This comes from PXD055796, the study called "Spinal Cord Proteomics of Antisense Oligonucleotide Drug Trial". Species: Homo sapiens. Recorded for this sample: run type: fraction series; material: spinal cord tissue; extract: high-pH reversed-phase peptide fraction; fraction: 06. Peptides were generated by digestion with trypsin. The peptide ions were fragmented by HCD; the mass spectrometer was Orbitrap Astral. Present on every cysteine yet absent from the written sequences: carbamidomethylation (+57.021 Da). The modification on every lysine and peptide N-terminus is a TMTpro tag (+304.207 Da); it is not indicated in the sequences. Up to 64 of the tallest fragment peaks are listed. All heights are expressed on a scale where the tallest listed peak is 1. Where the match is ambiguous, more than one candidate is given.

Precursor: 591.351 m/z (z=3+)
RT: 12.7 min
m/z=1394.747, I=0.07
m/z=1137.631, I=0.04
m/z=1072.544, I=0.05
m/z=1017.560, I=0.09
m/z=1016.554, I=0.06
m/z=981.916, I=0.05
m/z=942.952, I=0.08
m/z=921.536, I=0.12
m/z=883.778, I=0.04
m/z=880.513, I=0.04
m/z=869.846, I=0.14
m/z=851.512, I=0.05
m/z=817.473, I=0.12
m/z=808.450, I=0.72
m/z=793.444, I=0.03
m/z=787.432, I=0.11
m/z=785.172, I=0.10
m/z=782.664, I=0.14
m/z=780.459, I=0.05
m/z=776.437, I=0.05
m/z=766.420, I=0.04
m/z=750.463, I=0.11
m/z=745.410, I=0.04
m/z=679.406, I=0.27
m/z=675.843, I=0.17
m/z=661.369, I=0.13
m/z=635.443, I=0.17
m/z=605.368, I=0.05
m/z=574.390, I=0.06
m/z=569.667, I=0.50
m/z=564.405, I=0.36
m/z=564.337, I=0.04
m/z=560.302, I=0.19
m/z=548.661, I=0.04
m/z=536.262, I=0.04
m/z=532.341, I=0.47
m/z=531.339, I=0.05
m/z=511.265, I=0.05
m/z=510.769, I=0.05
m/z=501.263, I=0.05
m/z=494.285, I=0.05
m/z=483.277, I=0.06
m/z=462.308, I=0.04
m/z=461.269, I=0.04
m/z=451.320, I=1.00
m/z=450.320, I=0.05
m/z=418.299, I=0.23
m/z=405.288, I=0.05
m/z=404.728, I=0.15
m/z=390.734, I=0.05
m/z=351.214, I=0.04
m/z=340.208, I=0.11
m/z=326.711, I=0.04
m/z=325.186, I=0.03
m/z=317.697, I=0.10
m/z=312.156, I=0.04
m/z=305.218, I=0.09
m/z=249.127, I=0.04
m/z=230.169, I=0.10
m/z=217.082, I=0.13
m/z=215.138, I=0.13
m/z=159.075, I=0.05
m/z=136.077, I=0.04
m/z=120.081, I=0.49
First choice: LNFELTDALK
Certainty: 99%
Next best: -
Mods: only the fixed ones
Formula: C69[13C]14H136N14[15N]4O23
Share of listed intensity explained: 52%
Bonds covered: 9 of 9
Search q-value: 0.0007
From protein: Carnitine O-palmitoyltransferase 2, mitochondrial (CPT2, P23786)
Protein positions: 415-424
Protein's organism: Homo sapiens
Interpreted peaks: 120.081 -> imm F, 215.138 -> internal-LT, 217.082 -> internal-TD, 418.299 -> b1, 451.320 -> y1, 532.341 -> b2, 564.405 -> y2, 635.443 -> y3, 679.406 -> b3, 750.463 -> y4, 780.459 -> a4, 808.450 -> b4, 851.512 -> y5, 921.536 -> b5